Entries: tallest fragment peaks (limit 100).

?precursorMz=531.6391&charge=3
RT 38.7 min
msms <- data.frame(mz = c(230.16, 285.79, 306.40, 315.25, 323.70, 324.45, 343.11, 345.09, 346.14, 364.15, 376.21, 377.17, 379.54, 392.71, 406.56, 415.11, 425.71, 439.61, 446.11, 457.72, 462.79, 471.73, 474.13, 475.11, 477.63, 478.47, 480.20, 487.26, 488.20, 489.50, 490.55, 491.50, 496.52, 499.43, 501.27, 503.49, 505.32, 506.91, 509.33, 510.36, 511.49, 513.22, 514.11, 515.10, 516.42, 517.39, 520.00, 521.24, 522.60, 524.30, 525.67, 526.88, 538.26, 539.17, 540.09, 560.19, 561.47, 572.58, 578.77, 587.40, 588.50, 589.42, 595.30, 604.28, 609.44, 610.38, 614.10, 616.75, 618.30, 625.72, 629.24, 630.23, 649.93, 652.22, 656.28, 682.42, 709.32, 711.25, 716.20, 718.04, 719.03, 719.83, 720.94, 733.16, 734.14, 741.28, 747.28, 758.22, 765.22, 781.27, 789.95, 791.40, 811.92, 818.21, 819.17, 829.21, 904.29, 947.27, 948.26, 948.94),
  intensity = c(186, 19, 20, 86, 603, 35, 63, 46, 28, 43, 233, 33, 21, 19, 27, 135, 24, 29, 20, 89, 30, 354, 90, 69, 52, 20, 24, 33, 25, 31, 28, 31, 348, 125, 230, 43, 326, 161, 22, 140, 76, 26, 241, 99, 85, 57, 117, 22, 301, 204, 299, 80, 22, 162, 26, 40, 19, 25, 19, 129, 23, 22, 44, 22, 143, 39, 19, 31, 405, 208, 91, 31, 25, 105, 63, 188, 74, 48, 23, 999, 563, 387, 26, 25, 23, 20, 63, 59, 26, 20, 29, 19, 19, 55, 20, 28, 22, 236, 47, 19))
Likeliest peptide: (+229.16)-LMLC(+57.02)AENRK(+229.16) (98%)
Mods: a TMT 6/10/11-plex tag on the N-terminus, carbamidomethylation on C4 and a TMT 6/10/11-plex tag on K9
Formula: C62[13C]8H123N17[15N]2O18S2
Theoretical neutral mass: 1591.8944 Da
Mass error: +0.7 ppm
Protein match: Diacylglycerol kinase eta (Dgkh, D3YXJ0)
Position in protein: 133-141
Observed mass: 1591.895 Da
Fragment assignments: {"323.70": "y3²⁺", "525.67": "precursor-H2O³⁺", "947.27": "b6", "376.21": "y1", "625.72": "y8²⁺", "609.44": "b8²⁺", "587.40": "b3", "474.13": "b2 or b6²⁺", "315.25": "a1", "343.11": "b1", "747.28": "b4", "948.26": "b6 isotope", "377.17": "y1 isotope", "588.50": "b3 isotope"}

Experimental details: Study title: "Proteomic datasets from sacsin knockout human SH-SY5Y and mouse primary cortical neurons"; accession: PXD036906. Source organism: Mus musculus. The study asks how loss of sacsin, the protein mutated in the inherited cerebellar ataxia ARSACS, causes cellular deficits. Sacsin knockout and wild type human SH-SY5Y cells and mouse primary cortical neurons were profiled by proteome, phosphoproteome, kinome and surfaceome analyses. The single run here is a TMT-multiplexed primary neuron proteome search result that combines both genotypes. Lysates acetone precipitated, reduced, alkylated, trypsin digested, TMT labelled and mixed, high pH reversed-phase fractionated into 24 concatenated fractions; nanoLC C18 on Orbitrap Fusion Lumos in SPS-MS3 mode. Cleaved with trypsin. Dissociation method: CID. Low-resolution MS/MS; allow 0.5 m/z on fragment masses.